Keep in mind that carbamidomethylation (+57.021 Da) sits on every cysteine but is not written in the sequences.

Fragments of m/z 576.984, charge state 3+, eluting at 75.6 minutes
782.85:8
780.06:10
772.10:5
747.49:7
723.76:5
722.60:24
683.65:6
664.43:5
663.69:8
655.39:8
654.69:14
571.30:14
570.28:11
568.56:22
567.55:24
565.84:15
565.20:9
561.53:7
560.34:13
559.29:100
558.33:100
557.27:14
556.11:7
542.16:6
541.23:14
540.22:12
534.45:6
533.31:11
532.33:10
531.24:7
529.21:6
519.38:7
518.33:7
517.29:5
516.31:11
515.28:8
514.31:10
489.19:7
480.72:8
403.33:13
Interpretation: GLTLETVEIEQLGQAK (65%)
Neutral mass: 1727.930 Da
Ion assignments: {"403.33": "y_4", "514.31": "b_5", "516.31": "y_5", "571.30": "p-H2O(3+)", "780.06": "y_14(2+)"}

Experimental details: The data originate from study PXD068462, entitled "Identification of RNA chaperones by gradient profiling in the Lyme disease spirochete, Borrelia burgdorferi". The sample comes from Borreliella burgdorferi. Cell lysate separated on 10-40% glycerol gradient into 20 fractions; filter-aided SDS/urea digestion with trypsin, C18 desalting; nanoAcquity BEH C18 nanoLC, LTQ Orbitrap Velos, top-10 data-dependent CID, label-free. Experimental condition: run type: fraction series; strain: B31-5A4; material: cell lysate; medium: BSK-II medium; extract: glycerol gradient 10-40% fraction; fraction: fraction 7. Protein cleavage by trypsin. Run on LTQ Orbitrap Velos, fragmented with CID. Expect fragment mass errors of up to 0.5 m/z.